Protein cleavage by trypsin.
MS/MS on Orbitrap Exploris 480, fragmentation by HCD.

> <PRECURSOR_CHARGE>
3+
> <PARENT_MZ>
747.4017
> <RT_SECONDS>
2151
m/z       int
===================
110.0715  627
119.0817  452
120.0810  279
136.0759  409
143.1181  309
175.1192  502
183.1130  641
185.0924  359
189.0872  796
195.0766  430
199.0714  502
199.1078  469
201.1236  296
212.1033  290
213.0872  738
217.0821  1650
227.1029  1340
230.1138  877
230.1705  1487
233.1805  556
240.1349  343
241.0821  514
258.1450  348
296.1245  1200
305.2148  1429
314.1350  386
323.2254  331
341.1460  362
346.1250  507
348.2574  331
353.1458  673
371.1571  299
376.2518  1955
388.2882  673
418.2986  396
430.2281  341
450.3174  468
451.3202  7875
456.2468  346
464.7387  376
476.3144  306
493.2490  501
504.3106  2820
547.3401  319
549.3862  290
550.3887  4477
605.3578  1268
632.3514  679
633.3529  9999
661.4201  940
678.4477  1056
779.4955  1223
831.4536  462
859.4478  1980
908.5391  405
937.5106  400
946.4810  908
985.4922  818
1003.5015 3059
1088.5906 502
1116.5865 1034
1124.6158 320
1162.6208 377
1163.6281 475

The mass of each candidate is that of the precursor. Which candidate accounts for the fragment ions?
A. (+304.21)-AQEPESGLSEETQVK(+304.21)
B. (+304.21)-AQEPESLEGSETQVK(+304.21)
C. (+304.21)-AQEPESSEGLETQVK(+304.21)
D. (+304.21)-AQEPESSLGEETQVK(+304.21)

A
Totals of matched b and y ions: 13 for A, 10 for B, 10 for C and 10 for D.

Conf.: 99%
Peak labels: int LS-H2O at 183.1130; int ES-CO at 189.0872; int ES-H2O at 199.0714; int EP-CO at 199.1078; int LS at 201.1236; int TQ-H2O at 212.1033; int ES at 217.0821; int EP at 227.1029; int TQ at 230.1138; int SGL-H2O at 240.1349; int SGL at 258.1450; int PES-H2O at 296.1245; intact tag at 305.2148; int PES at 314.1350; int SEE at 346.1250; a(1) at 348.2574; int PESG at 371.1571; b(1) at 376.2518; y(1) at 451.3202; a(2) at 476.3144; b(2) at 504.3106; y(2) at 550.3887; a(3) at 605.3578; b(3) at 633.3529; y(3)-NH3 at 661.4201; y(3) at 678.4477; y(4) at 779.4955; a(5) at 831.4536; b(5) at 859.4478; y(5) at 908.5391; b(6) at 946.4810; b(7)-H2O at 985.4922; b(7) at 1003.5015; a(8) at 1088.5906; b(8) at 1116.5865; y(7) at 1124.6158